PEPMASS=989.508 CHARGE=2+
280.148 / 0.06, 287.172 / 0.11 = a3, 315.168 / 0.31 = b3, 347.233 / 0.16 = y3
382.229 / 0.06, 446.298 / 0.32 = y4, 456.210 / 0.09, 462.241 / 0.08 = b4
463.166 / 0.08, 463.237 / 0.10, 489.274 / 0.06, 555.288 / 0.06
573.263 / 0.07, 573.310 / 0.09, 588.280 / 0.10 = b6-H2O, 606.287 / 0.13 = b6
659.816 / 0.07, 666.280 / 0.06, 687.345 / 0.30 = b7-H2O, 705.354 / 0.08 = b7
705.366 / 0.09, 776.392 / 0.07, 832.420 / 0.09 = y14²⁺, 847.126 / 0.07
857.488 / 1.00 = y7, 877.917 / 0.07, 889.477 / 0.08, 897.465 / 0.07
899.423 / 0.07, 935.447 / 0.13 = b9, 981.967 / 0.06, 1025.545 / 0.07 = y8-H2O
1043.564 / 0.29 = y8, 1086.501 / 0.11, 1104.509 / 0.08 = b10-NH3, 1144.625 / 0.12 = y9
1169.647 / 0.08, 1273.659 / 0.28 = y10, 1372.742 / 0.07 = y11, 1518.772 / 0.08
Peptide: NSLFGSVETWPWQVLSK
Match confidence: 99%
Next best: none
Modifications: none; Molecular formula: C93H136N22O26; Calculated mass: 1976.9996 Da; Explained intensity: 69%; Protein: Heme-binding protein 1 (HEBP1, Q9NRV9); Observed mass: 1977.001 Da; Residues the ladder does not order: N1-L3, G5-S6, P11-Q13, L15-K17

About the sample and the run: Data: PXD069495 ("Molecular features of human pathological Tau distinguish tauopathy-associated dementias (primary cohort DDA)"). Sample organism: Homo sapiens. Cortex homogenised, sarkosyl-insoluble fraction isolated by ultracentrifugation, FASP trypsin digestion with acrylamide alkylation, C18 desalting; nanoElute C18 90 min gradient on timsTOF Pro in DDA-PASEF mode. Conditions of this sample: material: cerebral cortex; clinical group: Alzheimer disease; extract: sarkosyl-insoluble fraction. Digestion protease: trypsin. Data were collected on timsTOF Pro.